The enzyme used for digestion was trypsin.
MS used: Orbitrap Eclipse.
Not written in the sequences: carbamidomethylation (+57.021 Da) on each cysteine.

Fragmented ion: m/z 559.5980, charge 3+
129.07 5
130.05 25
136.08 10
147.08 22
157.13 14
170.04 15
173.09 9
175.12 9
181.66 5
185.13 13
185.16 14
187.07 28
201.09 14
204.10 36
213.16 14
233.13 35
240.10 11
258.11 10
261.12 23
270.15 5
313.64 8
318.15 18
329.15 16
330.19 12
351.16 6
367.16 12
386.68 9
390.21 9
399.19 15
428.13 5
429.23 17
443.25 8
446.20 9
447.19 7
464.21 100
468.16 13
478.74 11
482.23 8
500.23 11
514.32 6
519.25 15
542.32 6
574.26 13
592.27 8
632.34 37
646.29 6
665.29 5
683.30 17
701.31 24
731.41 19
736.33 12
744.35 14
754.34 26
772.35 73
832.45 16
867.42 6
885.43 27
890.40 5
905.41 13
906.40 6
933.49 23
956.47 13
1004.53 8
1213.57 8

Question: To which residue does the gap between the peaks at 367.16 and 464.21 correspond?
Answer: The observed gap, 97.05, agrees with the residue mass of proline (P), 97.05.

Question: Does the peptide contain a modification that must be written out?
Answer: Negative.

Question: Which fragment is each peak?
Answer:
y4 464.21
b9 772.35
y2 204.10
int PY-CO 233.13
y2-NH3 187.07
b10 885.43
b9-H2O 754.34
y1-NH3 130.05
b8 701.31
int PY 261.12
y1 147.08
int PYG 318.15
b8-H2O 683.30
int AEQ 329.15
b4 399.19
int AE 201.09
a9 744.35
int AI-CO 157.13
int AI 185.13
b11 956.47
y3 367.16
int EQ-H2O 240.10
b5 500.23
immonium Y 136.08
int EQ 258.11
int AT 173.09
y4-H2O 446.20
b5-H2O 482.23
b13 1213.57
y5 592.27
y4-NH3 447.19
b10-H2O 867.42
b3 270.15
y1-H2O 129.07

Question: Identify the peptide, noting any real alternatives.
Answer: PATETSGGAIAEQPYGQ
Confidence in the match: 0.99
Other contenders: none close

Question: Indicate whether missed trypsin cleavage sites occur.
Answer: None.